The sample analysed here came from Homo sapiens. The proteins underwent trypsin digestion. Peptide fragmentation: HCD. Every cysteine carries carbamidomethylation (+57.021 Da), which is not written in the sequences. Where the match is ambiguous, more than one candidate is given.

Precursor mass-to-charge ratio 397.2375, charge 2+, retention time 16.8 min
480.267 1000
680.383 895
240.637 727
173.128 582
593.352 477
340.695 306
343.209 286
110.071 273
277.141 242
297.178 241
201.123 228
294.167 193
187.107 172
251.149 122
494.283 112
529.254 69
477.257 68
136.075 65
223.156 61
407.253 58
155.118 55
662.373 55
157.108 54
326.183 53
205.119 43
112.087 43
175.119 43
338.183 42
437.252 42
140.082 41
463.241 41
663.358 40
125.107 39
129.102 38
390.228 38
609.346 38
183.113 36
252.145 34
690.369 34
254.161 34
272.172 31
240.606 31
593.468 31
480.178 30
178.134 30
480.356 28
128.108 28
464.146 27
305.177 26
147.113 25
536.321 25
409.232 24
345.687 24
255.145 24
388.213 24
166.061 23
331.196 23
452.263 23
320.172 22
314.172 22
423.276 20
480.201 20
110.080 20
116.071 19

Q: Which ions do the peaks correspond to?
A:
187.11 y2 +PA
343.21 y3 +R
480.27 y4 +H
240.64 y4²⁺
593.35 y5 +L
297.18 y5²⁺
680.38 y6 +S
340.70 y6²⁺
201.12 b2 +LS
326.18 y3-NH3
463.24 y4-NH3
662.37 y6-H2O
663.36 y6-NH3
183.11 b2-H2O
173.13 a2
223.16 internal LH-CO
251.15 internal LH
254.16 internal RP
294.17 internal HR
320.17 internal SLH-H2O
338.18 internal SLH
407.25 internal LHR
494.28 internal SLHR
110.07 imm(H)
112.09 imm(R-NH3)

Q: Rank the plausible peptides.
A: LSLHRPA
P(correct): 0.98